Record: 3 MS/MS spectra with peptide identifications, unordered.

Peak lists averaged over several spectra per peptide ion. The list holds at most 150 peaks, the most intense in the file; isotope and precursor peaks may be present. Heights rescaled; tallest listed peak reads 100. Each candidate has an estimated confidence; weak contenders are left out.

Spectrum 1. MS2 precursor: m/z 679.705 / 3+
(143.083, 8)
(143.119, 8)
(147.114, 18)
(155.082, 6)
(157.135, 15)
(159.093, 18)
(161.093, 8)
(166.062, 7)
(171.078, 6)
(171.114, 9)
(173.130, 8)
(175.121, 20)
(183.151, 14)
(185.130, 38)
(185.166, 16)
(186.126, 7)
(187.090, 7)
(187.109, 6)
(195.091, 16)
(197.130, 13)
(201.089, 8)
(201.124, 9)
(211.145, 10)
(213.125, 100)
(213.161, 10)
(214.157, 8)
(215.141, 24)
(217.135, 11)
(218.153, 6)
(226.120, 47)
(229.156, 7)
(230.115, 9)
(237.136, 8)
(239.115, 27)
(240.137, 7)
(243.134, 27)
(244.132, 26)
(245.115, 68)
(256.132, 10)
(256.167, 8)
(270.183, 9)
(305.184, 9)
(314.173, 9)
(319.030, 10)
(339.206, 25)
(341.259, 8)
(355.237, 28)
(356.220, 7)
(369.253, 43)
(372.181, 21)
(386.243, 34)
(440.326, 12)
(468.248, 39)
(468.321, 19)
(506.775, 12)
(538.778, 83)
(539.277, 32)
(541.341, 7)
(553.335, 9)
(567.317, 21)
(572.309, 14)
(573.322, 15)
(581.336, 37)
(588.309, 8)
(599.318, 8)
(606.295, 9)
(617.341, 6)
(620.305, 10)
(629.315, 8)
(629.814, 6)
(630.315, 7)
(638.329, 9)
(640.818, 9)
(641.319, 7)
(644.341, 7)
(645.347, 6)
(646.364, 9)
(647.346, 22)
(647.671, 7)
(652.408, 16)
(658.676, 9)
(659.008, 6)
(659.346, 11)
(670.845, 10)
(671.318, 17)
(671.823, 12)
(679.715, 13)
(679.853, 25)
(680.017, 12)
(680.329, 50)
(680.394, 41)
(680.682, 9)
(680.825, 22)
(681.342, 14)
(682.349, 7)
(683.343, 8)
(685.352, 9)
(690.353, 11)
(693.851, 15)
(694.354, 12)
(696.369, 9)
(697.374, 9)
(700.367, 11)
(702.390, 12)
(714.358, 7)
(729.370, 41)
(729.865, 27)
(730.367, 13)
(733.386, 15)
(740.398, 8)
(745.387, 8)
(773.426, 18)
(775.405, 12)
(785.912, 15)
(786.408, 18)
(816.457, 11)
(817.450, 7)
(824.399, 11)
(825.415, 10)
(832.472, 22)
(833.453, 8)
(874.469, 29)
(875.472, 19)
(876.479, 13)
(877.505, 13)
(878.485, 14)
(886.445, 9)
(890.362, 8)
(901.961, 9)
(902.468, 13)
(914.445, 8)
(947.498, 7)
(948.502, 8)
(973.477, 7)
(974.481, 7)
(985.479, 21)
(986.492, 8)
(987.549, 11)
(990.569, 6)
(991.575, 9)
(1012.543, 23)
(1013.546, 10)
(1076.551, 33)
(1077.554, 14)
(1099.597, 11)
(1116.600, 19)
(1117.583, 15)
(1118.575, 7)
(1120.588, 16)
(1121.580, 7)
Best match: PTKITPILAESWQADPAAK
Conf.: 0.90
Also possible: none in contention
Elemental formula: C93H149N23O28; Calculated monoisotopic mass: 2036.0942 Da; Backbone bonds with an ion: 8 of 18
Peak identities: 147.114 y1; 159.093 Imm-W; 171.114 a2; 201.124 y2-NH3; 218.153 y2; 386.243 y4; 541.341 b5; 572.309 y6; 679.715 prec(3+); 683.343 y7-NH3; 700.367 y7; 886.445 y8; 973.477 y9; 974.481 y9 13C

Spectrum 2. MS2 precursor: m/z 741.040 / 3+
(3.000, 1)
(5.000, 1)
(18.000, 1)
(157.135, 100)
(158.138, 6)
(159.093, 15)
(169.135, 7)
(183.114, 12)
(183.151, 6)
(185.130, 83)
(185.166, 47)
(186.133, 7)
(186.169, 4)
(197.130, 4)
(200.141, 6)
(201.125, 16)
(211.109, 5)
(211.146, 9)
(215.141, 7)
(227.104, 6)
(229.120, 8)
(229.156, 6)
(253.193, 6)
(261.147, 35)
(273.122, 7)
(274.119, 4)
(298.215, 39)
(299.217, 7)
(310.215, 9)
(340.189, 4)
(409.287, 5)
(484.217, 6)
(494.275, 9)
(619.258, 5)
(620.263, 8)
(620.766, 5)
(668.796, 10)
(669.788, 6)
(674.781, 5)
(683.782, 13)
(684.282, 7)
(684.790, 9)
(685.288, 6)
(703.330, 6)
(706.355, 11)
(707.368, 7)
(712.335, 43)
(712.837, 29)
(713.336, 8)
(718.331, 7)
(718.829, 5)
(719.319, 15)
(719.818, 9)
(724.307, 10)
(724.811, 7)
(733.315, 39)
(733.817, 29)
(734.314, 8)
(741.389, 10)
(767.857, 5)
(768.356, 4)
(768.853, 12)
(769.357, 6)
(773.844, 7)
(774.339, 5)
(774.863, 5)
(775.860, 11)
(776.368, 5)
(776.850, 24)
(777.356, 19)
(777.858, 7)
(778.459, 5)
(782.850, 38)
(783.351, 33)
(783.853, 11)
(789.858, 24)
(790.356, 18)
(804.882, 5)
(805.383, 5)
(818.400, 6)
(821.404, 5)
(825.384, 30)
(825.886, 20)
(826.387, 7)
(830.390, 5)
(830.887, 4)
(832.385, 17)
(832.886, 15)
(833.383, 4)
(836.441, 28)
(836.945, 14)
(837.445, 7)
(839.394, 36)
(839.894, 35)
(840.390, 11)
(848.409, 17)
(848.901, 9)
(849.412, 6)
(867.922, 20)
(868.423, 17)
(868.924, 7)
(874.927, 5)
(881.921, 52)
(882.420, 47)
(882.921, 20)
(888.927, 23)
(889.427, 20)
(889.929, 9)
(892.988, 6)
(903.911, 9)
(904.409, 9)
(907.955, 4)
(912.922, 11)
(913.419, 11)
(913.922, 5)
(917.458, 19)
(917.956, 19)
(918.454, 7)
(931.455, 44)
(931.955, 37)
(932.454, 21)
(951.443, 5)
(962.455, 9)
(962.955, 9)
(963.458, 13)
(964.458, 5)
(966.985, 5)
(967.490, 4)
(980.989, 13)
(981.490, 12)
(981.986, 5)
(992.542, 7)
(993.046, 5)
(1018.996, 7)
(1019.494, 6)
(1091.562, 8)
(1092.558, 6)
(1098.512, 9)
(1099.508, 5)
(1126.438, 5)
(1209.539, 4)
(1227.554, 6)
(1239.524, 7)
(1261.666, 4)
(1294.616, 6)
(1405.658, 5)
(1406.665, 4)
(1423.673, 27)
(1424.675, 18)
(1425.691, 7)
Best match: AILVESGQPVEFDEPLVVIE, carrying a potassium ion in place of a proton (+37.956 Da) at an undetermined site
Conf.: 0.90
Also possible: none in contention
Peak identities: 157.135 a2; 158.138 a2 13C; 185.130 b2; 186.133 b2 13C; 261.147 y2; 273.122 internal SGQ; 298.215 b3; 299.217 b3 13C; 310.215 internal PLV; 340.189 internal EPL; 409.287 internal PLVV; 951.443 y8; 1098.512 y9; 1099.508 y9 13C; 1209.539 y10-H2O; 1227.554 y10; 1405.658 b13-H2O; 1406.665 b13-H2O 13C; 1423.673 b13; 1424.675 b13 13C; 1425.691 b13 13C2

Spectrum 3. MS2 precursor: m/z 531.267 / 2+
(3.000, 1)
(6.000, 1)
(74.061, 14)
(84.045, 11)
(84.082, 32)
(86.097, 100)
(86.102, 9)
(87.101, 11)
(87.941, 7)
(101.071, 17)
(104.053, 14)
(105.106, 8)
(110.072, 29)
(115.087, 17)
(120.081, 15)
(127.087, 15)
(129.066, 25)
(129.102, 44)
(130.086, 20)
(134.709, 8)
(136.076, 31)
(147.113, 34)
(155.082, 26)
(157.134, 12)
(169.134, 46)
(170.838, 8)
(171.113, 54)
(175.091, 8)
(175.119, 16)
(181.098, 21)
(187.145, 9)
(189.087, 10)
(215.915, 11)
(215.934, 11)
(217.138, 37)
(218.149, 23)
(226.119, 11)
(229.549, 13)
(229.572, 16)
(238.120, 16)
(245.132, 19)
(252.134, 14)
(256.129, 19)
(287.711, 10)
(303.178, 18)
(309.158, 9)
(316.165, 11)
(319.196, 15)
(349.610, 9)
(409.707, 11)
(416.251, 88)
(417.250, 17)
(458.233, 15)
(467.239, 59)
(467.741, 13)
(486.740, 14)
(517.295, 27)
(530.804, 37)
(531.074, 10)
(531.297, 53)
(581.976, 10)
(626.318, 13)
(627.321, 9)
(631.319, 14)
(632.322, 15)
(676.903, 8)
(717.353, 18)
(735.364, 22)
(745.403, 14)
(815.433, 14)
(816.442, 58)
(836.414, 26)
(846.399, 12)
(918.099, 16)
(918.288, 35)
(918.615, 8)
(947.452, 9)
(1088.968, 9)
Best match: AGPTW(diox)TPTAK
Conf.: 0.99
Also possible: none in contention
Elemental formula: C47H72N12O16; Calculated monoisotopic mass: 1060.5189 Da; Backbone bonds with an ion: 8 of 9
Peak identities: 74.061 Imm-T; 84.082 Imm-K-NH3; 101.071 a2; 129.066 b2; 129.102 y1-H2O; 130.086 y1-NH3; 147.113 y1; 218.149 y2; 226.119 b3; 238.120 internal GPT-H2O; 256.129 internal GPT; 309.158 b4-H2O; 319.196 y3; 409.707 y7-H2O(2+); 416.251 y4; 417.250 y4 13C; 458.233 y8-H2O(2+); 467.239 y8(2+); 467.741 y8(2+) 13C; 486.740 y9-H2O(2+); 517.295 y5; 717.353 y6-H2O; 735.364 y6; 836.414 y7

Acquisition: The specimen is from Escherichia coli. Peptide fragmentation: HCD.